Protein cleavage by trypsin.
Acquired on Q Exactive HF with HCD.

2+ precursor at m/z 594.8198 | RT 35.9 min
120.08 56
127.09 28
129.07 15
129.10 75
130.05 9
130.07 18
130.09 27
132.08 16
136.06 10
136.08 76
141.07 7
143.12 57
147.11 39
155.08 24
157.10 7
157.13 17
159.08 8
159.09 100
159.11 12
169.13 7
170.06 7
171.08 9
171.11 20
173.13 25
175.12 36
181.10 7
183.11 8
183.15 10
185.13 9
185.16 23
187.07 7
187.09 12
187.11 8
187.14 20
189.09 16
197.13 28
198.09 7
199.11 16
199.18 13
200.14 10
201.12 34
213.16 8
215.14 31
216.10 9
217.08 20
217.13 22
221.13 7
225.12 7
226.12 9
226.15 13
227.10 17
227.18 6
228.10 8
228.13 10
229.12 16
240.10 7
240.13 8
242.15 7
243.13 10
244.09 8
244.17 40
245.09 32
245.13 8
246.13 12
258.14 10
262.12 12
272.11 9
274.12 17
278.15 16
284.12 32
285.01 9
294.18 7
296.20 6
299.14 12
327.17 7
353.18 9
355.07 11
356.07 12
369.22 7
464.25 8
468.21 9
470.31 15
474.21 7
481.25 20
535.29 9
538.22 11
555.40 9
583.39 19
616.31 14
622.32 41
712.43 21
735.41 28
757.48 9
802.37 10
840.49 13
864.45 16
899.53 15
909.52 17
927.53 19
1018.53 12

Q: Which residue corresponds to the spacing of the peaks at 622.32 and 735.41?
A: Difference 113.09, in line with leucine or isoleucine (L/I) (residue mass 113.08).

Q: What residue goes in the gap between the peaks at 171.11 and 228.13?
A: Gap 57.02: glycine (G), residue mass 57.02.

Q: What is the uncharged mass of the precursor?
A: 1187.625 Da, the result of (m/z minus 1.00728) times 2.

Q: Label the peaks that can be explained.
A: y1 +K at 147.11 | y2 +M at 278.15 | y4 +SV at 464.25 | y5 +A at 535.29 | y6 +S at 622.32 | y7 +I at 735.41 | y8 +E at 864.45 | y9 2+ +P at 481.25 | y10 +G at 1018.53 | b2 +GI at 171.11 | b3 +G at 228.13 | y1-H2O at 129.10 | y1-NH3 at 130.09 | a2 at 143.12 | a3 at 200.14

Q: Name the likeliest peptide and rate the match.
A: GIGPEISASVMK
Confidence in the match: very strong

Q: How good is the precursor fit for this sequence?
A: The theoretical value, m/z 594.8183, yields a relative error of +2.6 ppm.

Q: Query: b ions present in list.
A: b2 and b3.